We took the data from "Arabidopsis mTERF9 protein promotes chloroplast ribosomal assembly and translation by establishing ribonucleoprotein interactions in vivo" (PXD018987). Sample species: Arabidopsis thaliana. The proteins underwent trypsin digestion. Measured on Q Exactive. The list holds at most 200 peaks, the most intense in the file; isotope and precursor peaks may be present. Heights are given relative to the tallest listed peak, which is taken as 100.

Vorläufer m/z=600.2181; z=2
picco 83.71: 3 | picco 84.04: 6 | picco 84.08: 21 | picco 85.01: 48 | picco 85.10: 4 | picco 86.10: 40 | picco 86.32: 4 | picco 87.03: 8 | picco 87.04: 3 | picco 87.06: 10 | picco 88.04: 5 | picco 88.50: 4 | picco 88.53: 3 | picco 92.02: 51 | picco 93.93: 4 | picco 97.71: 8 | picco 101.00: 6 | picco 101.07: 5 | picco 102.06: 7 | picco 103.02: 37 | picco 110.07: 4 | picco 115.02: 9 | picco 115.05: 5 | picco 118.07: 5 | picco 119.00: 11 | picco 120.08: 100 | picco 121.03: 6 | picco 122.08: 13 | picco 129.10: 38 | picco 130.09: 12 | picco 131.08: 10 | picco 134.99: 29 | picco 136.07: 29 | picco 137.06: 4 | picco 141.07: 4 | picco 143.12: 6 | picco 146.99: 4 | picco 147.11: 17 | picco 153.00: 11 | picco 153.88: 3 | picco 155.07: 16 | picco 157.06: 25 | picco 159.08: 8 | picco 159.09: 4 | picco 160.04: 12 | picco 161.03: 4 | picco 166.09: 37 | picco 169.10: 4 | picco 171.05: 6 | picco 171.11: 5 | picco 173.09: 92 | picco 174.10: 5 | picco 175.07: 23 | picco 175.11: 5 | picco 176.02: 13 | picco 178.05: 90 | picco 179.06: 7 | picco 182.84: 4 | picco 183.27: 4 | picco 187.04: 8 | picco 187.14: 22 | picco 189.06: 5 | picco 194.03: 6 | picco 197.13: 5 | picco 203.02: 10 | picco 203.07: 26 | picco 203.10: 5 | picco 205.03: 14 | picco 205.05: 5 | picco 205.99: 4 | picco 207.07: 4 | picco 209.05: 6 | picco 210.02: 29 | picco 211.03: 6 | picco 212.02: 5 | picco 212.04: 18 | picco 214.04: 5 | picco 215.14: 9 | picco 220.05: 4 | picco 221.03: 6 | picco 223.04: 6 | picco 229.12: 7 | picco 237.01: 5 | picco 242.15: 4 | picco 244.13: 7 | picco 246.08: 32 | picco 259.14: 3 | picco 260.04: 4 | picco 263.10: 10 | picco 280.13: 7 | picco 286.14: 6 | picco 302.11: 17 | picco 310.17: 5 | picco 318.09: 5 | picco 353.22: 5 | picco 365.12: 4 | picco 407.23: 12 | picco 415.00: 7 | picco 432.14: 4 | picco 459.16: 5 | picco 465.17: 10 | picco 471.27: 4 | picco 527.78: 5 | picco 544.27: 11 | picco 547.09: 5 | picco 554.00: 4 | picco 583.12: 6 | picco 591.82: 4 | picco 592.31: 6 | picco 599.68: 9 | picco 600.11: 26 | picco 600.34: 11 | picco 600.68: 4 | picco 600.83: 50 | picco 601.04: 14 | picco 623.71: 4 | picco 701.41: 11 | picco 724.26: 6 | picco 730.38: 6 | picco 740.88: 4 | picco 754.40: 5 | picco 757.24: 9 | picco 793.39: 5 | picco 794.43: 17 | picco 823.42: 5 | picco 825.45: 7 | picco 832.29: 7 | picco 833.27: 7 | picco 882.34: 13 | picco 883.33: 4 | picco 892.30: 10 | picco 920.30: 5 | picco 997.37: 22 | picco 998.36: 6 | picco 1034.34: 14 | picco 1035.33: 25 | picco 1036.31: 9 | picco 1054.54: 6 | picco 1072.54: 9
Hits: unidentified